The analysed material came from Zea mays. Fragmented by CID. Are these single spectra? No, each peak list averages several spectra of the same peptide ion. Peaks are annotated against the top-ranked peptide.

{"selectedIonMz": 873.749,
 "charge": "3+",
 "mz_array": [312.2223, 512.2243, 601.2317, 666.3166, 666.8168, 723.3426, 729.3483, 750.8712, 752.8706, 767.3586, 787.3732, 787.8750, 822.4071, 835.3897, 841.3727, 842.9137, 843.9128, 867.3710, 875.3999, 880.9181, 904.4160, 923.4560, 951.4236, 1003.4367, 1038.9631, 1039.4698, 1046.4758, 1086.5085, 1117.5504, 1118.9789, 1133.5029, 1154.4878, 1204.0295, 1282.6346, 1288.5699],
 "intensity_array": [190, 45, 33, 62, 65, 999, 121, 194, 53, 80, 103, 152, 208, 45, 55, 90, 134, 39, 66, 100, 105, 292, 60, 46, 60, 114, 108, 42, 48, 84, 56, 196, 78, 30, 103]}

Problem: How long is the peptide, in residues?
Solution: It has 23 residues.

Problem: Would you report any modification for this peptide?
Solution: Yes. Reportable: carbamidomethylation on C5.

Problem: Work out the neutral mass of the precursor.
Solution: The expression (m/z − 1.00728) × 3 evaluates to 2618.225 Da.

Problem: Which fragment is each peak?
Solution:
312.2223	b3
723.3426	y6
729.3483	b7
787.3732	y14++
787.8750	y14++ iso1
822.4071	y7
923.4560	y8
1003.4367	y17++
1038.9631	y18++
1039.4698	y18++ iso1
1046.4758	b9
1086.5085	y9
1118.9789	y19++
1133.5029	b10
1154.4878	y20++
1204.0295	y21++
1288.5699	y11

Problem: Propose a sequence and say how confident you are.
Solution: VLVAC(cam)ADMWSVVDSYTVPNEAHR - 99%

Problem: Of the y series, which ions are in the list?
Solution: y6, y7, y8, y9, y11, y14, y17, y18, y19, y20 and y21.